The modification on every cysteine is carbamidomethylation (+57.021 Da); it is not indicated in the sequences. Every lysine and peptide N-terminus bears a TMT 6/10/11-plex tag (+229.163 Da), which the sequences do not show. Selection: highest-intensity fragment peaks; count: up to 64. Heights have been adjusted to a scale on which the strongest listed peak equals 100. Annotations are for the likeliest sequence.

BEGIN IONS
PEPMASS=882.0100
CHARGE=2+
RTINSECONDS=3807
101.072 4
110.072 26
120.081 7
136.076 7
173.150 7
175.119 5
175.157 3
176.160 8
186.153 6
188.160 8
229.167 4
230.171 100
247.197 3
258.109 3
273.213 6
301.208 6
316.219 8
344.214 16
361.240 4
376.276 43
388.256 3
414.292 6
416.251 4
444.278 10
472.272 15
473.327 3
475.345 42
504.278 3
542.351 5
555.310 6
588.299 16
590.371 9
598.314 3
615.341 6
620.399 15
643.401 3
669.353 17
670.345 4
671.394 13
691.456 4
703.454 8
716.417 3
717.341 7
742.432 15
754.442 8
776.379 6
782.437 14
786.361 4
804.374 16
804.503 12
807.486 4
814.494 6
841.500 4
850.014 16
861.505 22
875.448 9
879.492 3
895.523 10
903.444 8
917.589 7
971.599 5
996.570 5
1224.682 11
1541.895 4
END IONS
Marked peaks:
mz,ion
376.276,y1
475.345,y2
590.371,y3
703.454,y4
804.503,y5
917.589,y6
344.214,b1
472.272,b2
555.310,b3-CH4SO
669.353,b4-CH4SO
782.437,b5-CH4SO
895.523,b6-CH4SO
996.570,b7-CH4SO
1224.682,b9-CH4SO
316.219,a1
444.278,a2
850.014,prec-CH4SO 2+
101.072,imm(Q)
230.171,tag ion
Best hit: NQM(ox)NLLTLDVK
Conf.: 99%
Intensity explained: 53%
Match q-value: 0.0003
Taxon: Mus musculus
Residues whose order the peaks leave open: M3-L5
Probable co-eluting peptide: WGDESVPGSPFK [z=2] - b3 588.299, y3 620.399, b4 717.341, b5 804.374, y6 861.505, b6 903.444

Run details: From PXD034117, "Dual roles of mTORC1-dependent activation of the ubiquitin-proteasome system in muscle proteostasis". The material is from Mus musculus. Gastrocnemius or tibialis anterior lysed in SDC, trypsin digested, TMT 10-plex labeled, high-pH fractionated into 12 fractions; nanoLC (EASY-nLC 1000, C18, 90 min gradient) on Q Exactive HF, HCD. Sample conditions: material: skeletal muscle. Peptides were produced with trypsin as the protease. These spectra were measured on Q Exactive HF.